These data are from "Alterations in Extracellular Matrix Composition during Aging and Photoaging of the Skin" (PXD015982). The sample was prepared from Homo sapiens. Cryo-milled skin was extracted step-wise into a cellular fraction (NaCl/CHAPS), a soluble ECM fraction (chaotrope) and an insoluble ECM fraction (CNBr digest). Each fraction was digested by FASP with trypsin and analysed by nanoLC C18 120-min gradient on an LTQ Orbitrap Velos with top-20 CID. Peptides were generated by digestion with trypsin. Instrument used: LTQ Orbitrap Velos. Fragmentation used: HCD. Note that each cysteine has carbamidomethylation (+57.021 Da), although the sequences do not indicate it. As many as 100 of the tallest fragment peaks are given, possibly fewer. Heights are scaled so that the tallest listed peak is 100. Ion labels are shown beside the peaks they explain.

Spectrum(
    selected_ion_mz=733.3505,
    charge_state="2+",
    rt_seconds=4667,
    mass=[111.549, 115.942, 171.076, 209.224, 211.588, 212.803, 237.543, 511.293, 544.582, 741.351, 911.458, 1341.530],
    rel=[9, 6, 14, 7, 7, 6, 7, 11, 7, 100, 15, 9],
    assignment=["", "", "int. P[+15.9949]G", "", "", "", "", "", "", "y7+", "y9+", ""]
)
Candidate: GEP[+15.9949]GPTGLP[+15.9949]GPP[+15.9949]GER
Confidence: outside chance, 30%
Measured neutral mass: 1464.686 Da